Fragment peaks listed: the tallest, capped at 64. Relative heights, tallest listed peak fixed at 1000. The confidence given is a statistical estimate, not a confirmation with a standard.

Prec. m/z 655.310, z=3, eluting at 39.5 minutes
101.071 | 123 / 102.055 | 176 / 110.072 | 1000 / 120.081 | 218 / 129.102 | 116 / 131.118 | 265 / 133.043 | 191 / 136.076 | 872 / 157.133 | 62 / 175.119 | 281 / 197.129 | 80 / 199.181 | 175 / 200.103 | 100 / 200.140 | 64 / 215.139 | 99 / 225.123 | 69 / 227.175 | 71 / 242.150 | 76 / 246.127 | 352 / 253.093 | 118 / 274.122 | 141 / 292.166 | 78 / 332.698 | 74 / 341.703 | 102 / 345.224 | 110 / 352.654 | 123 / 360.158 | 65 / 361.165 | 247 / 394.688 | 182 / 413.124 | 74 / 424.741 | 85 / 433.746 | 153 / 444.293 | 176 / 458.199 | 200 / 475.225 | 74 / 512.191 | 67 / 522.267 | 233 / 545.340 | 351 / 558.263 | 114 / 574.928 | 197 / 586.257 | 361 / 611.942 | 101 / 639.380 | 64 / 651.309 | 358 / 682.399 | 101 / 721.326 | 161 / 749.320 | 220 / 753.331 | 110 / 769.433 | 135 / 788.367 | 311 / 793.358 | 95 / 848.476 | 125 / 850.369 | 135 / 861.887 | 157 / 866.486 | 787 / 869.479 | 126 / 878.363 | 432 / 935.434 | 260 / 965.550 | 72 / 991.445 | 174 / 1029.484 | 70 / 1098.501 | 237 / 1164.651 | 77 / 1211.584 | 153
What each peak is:
| m/z | ion |
|---|---|
| 175.119 | y1 |
| 522.267 | y4 |
| 651.309 | y5 |
| 788.367 | y6 |
| 394.688 | y6++ |
| 935.434 | y7 |
| 1098.501 | y8 |
| 1211.584 | y9 |
| 793.358 | y12++ |
| 861.887 | y13++ |
| 574.928 | y13+++ |
| 242.150 | b2 |
| 753.331 | b6 |
| 1029.484 | b8 |
| 225.123 | b2-NH3 |
| 413.124 | HDC[Carbamidomethyl] internal |
| 512.191 | HDC[Carbamidomethyl]V internal |
| 101.071 | Q immonium |
| 102.055 | E immonium |
| 110.072 | H immonium |
| 120.081 | F immonium |
| 133.043 | C(cam) immonium |
| 136.076 | Y immonium |
Proposed sequence: LQHDC[Carbamidomethyl]VLYFHEAFER (0.99)
Mods: carbamidomethylation on C5 | Cleavages seen: 9 of 14 | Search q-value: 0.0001 | Measured neutral mass: 1962.908 Da | Residues whose order the peaks leave open: L1-Q2, D4-V6, A12-E14

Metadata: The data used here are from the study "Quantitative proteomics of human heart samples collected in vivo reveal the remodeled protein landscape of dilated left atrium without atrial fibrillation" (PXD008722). The specimen is from Homo sapiens. Sample details: material: right atrium biopsy; clinical group: mitral valve regurgitation; fraction: 7. enzyme=trypsin. For these measurements the instrument was Q Exactive and fragmentation was done by HCD.